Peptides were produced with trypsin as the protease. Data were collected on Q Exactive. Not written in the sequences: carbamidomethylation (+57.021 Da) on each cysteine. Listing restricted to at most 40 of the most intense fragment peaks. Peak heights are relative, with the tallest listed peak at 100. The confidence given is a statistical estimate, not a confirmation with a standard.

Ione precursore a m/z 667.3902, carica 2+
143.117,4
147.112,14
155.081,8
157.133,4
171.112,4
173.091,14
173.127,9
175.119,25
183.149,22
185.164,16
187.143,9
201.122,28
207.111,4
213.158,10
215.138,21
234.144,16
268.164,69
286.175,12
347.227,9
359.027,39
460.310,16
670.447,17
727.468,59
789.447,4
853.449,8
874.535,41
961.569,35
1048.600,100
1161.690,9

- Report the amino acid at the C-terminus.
  K (lysine).

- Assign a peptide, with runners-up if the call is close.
  ATISSFGPILLSK [0.99]

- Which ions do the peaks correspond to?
  147.112: y_1
234.144: y_2
347.227: y_3
460.310: y_4
670.447: y_6
727.468: y_7
874.535: y_8
961.569: y_9
1048.600: y_10
1161.690: y_11
173.091: b_2
286.175: b_3
155.081: b_2-H2O
268.164: b_3-H2O
173.127: int(IS-CO)
187.143: int(TI-CO)
201.122: int(IS)
215.138: int(TI)

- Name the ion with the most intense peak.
  m/z 1048.600 is assigned as y_10, that is, the last 10 residues (SSFGPILLSK), charge 1+.

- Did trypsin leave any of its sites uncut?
  Zero.

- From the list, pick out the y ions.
  y1, y2, y3, y4, y6, y7, y8, y9, y10 and y11.